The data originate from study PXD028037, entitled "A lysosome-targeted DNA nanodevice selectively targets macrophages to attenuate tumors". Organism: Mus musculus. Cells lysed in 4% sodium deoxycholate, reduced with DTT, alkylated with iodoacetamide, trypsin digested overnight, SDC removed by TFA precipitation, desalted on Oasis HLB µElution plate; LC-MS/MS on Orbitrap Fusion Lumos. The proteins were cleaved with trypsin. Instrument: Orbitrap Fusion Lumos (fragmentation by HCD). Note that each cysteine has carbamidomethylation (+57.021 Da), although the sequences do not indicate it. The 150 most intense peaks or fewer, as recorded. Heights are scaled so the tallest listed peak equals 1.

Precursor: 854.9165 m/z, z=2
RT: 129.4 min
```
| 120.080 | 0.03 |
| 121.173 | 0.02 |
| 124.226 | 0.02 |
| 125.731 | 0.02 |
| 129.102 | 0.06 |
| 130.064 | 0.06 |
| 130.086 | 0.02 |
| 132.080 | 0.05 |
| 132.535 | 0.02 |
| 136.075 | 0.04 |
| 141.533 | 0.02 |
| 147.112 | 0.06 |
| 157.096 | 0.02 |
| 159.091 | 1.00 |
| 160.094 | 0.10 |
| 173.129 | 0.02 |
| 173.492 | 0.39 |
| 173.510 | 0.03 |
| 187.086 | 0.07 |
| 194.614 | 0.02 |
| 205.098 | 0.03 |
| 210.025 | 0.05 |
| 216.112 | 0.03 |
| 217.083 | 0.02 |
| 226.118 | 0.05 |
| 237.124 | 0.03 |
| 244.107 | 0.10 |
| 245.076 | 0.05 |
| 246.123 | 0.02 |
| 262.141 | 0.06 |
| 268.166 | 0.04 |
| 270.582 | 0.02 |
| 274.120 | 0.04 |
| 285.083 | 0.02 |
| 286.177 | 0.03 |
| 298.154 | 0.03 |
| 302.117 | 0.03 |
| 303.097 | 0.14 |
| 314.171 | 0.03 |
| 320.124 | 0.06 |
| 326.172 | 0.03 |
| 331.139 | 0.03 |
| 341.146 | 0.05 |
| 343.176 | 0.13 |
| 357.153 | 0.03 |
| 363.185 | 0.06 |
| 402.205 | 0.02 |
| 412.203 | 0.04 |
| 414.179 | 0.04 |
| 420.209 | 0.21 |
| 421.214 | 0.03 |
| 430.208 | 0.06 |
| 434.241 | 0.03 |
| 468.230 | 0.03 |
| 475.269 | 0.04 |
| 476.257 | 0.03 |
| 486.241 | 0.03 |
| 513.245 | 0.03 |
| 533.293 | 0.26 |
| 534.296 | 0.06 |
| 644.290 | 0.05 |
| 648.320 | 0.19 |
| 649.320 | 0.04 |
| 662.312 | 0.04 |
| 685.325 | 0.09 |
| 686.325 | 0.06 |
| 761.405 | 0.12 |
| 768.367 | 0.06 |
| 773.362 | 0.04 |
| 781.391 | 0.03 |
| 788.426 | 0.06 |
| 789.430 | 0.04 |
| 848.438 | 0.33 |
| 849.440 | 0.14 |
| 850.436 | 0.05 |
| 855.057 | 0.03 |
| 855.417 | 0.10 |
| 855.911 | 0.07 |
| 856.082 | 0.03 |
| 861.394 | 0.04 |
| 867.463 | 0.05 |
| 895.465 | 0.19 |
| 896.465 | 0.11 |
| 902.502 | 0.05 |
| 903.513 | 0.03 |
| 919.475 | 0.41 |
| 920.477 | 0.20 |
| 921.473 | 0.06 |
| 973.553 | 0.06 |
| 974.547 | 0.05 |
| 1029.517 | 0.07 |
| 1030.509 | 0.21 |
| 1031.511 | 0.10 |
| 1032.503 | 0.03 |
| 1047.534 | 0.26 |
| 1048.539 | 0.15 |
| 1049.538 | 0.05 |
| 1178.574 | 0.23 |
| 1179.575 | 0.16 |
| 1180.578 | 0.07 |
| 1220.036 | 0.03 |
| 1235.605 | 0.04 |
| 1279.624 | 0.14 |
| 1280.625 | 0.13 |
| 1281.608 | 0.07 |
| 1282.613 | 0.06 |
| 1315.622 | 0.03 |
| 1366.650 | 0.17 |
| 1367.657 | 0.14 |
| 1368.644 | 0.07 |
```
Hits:
  VGWSTMQASLDLGTDK (prob. 0.99)
Mods: none
Monoisotopic mass: 1707.8138 Da
Mass error: +2.7 ppm
Share of listed intensity explained: 64%
Bond coverage: 14 of 15
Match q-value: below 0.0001
From protein: ATP-dependent RNA helicase DDX1 (Ddx1, Q91VR5)
Protein positions: 147-162
Protein's organism: Mus musculus
Measured neutral mass: 1707.818 Da
Stretches of unproven order: V1-G2
Fragment ions: 129.10: a2, 130.09: y1-NH3, 147.11: y1, 157.10: b2, 159.09: Imm-W, 160.09: Imm-W iso1, 216.11: int(GW-CO), 217.08: int(TD), 244.11: int(GW), 246.12: int(WS-CO), 262.14: y2, 274.12: int(WS), 331.14: int(GWS), 343.18: b3, 363.19: y3, 412.20: b4-H2O, 420.21: y4, 421.21: y4 iso1, 430.21: b4, 513.25: b5-H2O, 533.29: y5, 534.30: y5 iso1, 644.29: b6-H2O, 648.32: y6, 649.32: y6 iso1, 761.41: y7, 848.44: y8, 849.44: y8 iso1, 850.44: y8 iso2, 861.39: b8, 919.48: y9, 920.48: y9 iso1, 921.47: y9 iso2, 1029.52: y10-H2O, 1030.51: y10-NH3, 1031.51: y10-NH3 iso1, 1047.53: y10, 1048.54: y10 iso1, 1049.54: y10 iso2, 1178.57: y11, 1179.58: y11 iso1, 1180.58: y11 iso2, 1279.62: y12, 1280.63: y12 iso1, 1366.65: y13, 1367.66: y13 iso1